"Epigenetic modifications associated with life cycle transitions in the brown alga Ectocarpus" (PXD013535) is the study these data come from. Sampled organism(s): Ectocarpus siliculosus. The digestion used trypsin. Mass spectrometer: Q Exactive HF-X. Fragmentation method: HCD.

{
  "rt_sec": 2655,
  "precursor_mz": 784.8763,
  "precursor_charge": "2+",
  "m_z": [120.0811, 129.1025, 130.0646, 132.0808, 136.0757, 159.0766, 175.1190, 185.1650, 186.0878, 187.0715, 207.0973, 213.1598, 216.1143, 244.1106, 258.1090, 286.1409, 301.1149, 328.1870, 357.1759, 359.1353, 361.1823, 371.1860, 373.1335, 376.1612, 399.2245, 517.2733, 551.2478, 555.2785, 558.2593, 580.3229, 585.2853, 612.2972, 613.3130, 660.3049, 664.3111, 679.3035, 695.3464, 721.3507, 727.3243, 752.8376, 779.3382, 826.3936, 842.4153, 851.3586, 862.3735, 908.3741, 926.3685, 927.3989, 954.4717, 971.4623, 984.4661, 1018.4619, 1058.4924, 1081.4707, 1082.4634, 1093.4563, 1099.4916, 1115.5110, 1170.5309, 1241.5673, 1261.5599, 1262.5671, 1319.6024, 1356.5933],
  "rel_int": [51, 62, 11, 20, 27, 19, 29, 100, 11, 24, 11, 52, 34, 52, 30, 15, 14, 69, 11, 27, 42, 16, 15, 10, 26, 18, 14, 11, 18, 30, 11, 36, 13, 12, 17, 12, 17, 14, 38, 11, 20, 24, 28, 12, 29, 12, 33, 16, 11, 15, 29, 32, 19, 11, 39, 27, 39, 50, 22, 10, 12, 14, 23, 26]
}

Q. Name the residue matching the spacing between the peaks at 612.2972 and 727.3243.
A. The spacing comes out at 115.0271. That corresponds to aspartate (D), residue mass 115.0269.

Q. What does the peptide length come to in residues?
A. Its length is 16 residues.

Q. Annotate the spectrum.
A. y2+ = 207.10; y5+ = 555.28; y6+ = 612.30; y7+ = 727.32; y8+ = 826.39; y10+ = 984.47; y11+ = 1099.49; y12+ = 1170.53; y13+ = 1241.57; y14+ = 1356.59; b2+ = 213.16; b3+ = 328.19; b4+ = 399.22; b6+ = 585.29; y11-H2O+ = 1081.47; y11-NH3+ = 1082.46; a2+ = 185.17; internal-DAA = 258.11; internal-VDA = 286.14; internal-VDAA = 357.18; internal-DAAD = 373.13; immonium Y = 136.08

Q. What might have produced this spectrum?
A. LVDAADGTVDGKYGTS
ID confidence: very strong

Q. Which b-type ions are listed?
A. b2, b3, b4 and b6.

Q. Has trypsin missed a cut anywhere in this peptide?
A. Count: 1. Location: after K12.